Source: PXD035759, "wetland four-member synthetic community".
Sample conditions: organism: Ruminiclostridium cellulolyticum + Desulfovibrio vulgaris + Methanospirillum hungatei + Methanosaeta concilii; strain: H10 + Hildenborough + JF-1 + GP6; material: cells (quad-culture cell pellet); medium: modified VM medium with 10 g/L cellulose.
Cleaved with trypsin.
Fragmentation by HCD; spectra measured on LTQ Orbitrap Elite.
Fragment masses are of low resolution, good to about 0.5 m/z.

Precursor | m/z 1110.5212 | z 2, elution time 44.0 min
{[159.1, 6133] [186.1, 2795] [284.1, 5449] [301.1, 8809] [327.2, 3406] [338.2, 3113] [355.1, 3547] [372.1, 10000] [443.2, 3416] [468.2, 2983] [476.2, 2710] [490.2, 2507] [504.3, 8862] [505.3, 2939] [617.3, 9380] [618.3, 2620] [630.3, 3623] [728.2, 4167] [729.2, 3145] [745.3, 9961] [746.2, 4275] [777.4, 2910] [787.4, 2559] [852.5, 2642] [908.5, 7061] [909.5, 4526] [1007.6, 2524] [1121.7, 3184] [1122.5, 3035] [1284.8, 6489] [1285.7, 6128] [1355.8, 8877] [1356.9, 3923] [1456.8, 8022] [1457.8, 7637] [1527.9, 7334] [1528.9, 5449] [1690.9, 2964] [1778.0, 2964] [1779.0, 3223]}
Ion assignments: 504.3 = y4+, 617.3 = y5+ +I, 745.3 = y6+ +Q, 908.5 = y7+ +Y, 1007.6 = y8+ +V, 1121.7 = y9+ +N, 1284.8 = y10+ +Y, 1355.8 = y11+ +A, 1456.8 = y12+ +T, 1527.9 = y13+ +A, 1690.9 = y14+ +Y, 1778.0 = y15+ +S, 301.1 = b2+ +WN, 372.1 = b3+ +A, 443.2 = b4+ +A, 284.1 = b2-NH3+, 355.1 = b3-NH3+, 505.3 = y4+ isotope, 618.3 = y5+ isotope, 746.2 = y6+ isotope, 909.5 = y7+ isotope, 1285.7 = y10+ isotope, 1356.9 = y11+ isotope, 1457.8 = y12+ isotope, 1528.9 = y13+ isotope, 1779.0 = y15+ isotope
Top candidate: WNAASYATAYNVYQINNEK
Estimated probability: 0.99
Elemental formula: C100H142N26O32
Theoretical neutral mass: 2219.0283 Da
Precursor mass error: -0.2 ppm
Bond coverage: 14 of 18
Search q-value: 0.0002
From protein: Fibronectin type III domain protein (Ccel_0648, B8I7A5)
Location: 1033-1051
Protein's organism: Ruminiclostridium cellulolyticum
Residues whose order the peaks leave open: W1-N2, N16-K19